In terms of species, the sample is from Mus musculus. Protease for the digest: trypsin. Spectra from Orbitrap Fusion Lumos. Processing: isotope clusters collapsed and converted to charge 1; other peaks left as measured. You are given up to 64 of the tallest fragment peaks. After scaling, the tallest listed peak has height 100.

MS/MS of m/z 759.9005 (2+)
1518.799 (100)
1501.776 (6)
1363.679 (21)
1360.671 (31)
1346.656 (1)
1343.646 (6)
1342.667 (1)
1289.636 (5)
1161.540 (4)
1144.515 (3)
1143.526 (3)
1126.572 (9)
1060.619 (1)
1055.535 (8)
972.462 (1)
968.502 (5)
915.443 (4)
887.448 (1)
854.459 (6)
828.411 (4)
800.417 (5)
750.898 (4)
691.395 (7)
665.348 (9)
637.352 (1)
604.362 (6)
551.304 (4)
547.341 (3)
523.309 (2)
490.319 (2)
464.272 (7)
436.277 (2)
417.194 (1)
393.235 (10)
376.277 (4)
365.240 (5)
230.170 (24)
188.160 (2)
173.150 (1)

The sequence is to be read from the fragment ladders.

Neutral mass 1517.786 Da (precursor m/z 759.9005, 2+).

y ions, from the C-terminus, starting at water plus a proton (19.018):
y1 376.277: +357.259 = K(+229.16)
y2 490.319: +114.042 = N
y3 547.341: +57.022 = G
y4 604.362: +57.021 = G
y5 691.395: +87.033 = S
y6 854.459: +163.064 = Y
y7 968.502: +114.043 = N
y8 1055.535: +87.033 = S
y9 1126.572: +71.037 = A
Last y ion to MH+: 392.22 = Y with the terminal +229.16

Series: b; read from: N-terminus; start: a proton (1.007):
b1 393.235: +392.228 = Y with the terminal +229.16
b2 464.272: +71.037 = A
b3 551.304: +87.032 = S
b4 665.348: +114.044 = N
b5 828.411: +163.063 = Y
b6 915.443: +87.032 = S
b7 972.462: +57.019 = G
b9 1143.526: +171.064 = a gap consistent with G + N
(MH+ - H2O) less the final b ion: 357.26 = K(+229.16)

Peptide match [+229.1629]-YASNYSGGNK[+229.1629]; calc. mass 1517.788 Da.

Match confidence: firm
Annotated peaks: 1518.799 [precursor], 230.170 [tag ion], 393.235 [b_1], 1126.572 [y_9], 665.348 [b_4], 1055.535 [y_8], 464.272 [b_2], 691.395 [y_5], 854.459 [y_6], 604.362 [y_4], 800.417 [a_5], 968.502 [y_7], 365.240 [a_1], 828.411 [b_5], 915.443 [b_6], 750.898 [precursor-H2O^2], 376.277 [y_1], 551.304 [b_3], 1143.526 [b_9], 547.341 [y_3], 436.277 [a_2], 490.319 [y_2], 523.309 [a_3], 637.352 [a_4], 972.462 [b_7], 887.448 [a_6]